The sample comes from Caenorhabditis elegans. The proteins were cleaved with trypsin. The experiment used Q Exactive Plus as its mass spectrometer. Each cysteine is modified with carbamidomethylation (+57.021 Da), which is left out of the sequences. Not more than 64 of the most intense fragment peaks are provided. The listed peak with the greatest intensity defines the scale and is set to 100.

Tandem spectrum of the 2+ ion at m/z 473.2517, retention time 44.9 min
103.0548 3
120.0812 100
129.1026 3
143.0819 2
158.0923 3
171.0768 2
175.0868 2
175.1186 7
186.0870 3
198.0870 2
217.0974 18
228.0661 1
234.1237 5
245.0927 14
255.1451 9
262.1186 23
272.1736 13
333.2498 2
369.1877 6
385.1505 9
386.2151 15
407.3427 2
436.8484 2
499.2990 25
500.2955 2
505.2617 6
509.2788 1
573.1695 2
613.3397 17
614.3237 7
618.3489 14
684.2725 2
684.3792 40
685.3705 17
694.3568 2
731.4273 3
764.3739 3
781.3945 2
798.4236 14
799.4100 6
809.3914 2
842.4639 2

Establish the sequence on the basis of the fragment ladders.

Precursor: m/z 473.2517; charge: 2+; neutral mass: 944.489 Da.

From the C-terminus, the y series, with water plus one proton (19.018) as its origin:
y1 175.1186: +156.1008 = R
y2 272.1736: +97.0550 = P
y3 386.2151: +114.0415 = N
y4 499.2990: +113.0839 = L/I
y5 613.3397: +114.0407 = N
y6 684.3792: +71.0395 = A
y7 798.4236: +114.0444 = N
Between the last y ion and the whole peptide (MH+): 147.07 = F

Result: FNANLNPR, 944.483 Da (calculated). Note that the steps do not separate L from I.

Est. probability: 0.99
Fragment assignments: 120.08: Imm-F, 684.38: y6, 499.30: y4, 262.12: b2, 613.34: y5, 386.22: y3, 245.09: b2-NH3, 798.42: y7, 272.17: y2, 255.15: y2-NH3, 175.12: y1, 369.19: y3-NH3, 234.12: a2, 158.09: y1-NH3, 186.09: internal NA, 781.39: y7-NH3